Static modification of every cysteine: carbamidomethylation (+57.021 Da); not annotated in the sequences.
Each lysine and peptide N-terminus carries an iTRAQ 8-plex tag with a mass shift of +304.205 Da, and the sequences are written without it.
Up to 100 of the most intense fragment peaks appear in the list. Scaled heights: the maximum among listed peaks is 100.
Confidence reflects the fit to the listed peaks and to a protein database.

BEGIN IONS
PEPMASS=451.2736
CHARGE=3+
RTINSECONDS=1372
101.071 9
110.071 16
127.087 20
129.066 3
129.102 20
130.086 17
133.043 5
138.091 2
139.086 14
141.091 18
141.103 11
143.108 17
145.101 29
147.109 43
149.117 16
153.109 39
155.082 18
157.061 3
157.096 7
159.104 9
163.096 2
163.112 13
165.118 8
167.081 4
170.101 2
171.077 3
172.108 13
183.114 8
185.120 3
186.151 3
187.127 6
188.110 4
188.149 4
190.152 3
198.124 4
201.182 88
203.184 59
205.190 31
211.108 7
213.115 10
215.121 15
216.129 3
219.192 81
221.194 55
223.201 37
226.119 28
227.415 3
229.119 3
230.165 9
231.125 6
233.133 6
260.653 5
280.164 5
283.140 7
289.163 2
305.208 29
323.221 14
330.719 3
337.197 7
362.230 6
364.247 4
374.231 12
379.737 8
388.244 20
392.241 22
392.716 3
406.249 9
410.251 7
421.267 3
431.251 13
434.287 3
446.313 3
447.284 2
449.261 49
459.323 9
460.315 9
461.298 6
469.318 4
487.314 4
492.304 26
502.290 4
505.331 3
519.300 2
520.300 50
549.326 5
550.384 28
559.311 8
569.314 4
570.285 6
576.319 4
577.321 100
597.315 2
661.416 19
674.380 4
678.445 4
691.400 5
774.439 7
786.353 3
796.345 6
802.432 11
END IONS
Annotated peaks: y2 +VK at 550.38, y3 +Q at 678.45, y4 2+ +P at 388.24, b1 +S at 392.24, b2 +G at 449.26, b3 +A at 520.30, b4 +G at 577.32, b5 +P at 674.38, b6 +Q at 802.43, y1-NH3 at 434.29, y3-NH3 at 661.42, y4-NH3 2+ at 379.74, b2-H2O at 431.25, b3-H2O at 502.29, b4-H2O at 559.31, a1 at 364.25, a2 at 421.27, a3 at 492.30, a4 at 549.33, a6 at 774.44, internal AGP at 226.12, internal GPQ at 283.14, imm. Q at 101.07, whole tag at 305.21
Ranked matches:
1. SGAGPQVK, probability 99%
Modifications: only the fixed ones; Molecular formula: C45[13C]14H102N16[15N]2O17; Error: -6.7 ppm; Matched intensity: 33%; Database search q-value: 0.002; Neutral mass: 1350.799 Da

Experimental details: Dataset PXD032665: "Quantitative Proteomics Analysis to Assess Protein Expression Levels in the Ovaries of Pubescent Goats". The analysed material came from Capra hircus. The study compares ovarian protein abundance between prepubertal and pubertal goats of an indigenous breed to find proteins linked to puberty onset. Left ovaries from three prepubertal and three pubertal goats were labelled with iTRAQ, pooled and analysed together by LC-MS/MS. Recorded for this sample: strain: Anhui white goat; material: ovary; itraq mix: prepubertal and pubertal ovaries. The digest was prepared with trypsin. Measurements were performed with Q Exactive HF as the instrument.